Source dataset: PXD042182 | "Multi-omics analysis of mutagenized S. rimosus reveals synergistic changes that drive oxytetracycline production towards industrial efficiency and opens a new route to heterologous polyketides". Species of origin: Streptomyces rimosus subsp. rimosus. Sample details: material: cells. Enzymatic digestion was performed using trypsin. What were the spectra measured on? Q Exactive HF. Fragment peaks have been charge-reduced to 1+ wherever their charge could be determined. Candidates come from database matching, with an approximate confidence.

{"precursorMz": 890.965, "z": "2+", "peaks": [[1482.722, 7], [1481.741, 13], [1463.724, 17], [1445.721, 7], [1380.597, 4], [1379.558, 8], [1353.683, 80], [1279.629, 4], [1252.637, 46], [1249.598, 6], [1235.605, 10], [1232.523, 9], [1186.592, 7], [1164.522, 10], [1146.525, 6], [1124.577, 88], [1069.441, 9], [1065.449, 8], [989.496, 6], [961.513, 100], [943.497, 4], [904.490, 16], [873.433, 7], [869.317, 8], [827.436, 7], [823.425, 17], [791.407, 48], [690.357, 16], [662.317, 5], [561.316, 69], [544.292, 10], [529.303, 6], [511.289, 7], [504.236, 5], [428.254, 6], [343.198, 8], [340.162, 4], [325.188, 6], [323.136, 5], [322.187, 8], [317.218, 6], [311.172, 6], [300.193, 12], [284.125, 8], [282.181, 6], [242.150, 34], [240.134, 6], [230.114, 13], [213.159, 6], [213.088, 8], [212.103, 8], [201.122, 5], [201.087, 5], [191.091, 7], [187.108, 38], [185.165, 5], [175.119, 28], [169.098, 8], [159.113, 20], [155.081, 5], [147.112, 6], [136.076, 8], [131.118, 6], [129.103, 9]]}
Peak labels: y1 +R (175.119) | y2 +F (322.187) | y5 +PAA (561.316) | y6 +E (690.357) | y7 +T (791.407) | y8 +L (904.490) | y9 +G (961.513) | y10 +Y (1124.577) | y11 +Q (1252.637) | y12 +T (1353.683) | y13 +Q (1481.741) | b2 +SV (187.108) | b3 +L (300.193) | b4 +Q (428.254) | b5 +T (529.303) | y5-NH3 (544.292) | y9-H2O (943.497) | y11-NH3 (1235.605) | y13-H2O (1463.724) | b2-H2O (169.098) | b3-H2O (282.181) | b5-H2O (511.289) | a2 (159.113) | int(VL-CO) (185.165) | int(QT-H2O) (212.103) | int(VL) (213.159) | int(QT) (230.114) | int(PAA) (240.134) | int(LQ) (242.150) | int(LQT-H2O) (325.188) | int(LQT) (343.198) | immonium Y (136.076)
Best match: SVLQTQYGLTEPAAFR, 0.99
Molecular formula: C80H125N21O25
Calculated monoisotopic mass: 1779.9155 Da
Explained intensity: 77%
Bonds covered: 12 of 15
Protein's organism: Streptomyces rimosus
Neutral mass: 1779.915 Da
Stretches of unproven order: S1-V2, P12-A14